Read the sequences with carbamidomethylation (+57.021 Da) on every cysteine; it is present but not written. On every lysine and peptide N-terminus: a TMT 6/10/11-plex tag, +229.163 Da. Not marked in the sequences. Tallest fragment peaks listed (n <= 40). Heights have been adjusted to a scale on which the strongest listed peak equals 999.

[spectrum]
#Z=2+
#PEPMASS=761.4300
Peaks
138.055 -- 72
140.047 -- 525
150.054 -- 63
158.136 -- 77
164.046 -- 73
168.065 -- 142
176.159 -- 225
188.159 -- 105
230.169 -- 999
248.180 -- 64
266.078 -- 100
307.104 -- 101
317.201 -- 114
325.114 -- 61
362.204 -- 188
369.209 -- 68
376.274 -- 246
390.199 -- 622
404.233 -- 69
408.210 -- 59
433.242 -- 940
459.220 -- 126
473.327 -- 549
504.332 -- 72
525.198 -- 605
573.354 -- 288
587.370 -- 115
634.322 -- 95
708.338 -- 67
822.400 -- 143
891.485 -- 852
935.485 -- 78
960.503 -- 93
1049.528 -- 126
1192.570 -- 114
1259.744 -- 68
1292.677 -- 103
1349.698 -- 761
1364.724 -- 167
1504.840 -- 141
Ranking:
1. SSTETSINPK	0.99
Mods: only the fixed ones | Precursor mass error: +0.2 ppm | Share of listed intensity explained: 27% | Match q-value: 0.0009 | Protein match: Protein SCAI (NEMVEDRAFT_v1g235769, A7SPK0) | Location: 292-301
Fragment annotation: 376.274 (y1); 473.327 (y2); 587.370 (y3); 317.201 (b1); 404.233 (b2); 634.322 (b4); 822.400 (b6); 935.485 (b7); 1049.528 (b8); 230.169 (tag ion)

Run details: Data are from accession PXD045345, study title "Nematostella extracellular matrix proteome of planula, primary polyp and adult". The sample was taken from Nematostella vectensis. Peptides were produced with trypsin as the protease. Acquired on Q Exactive.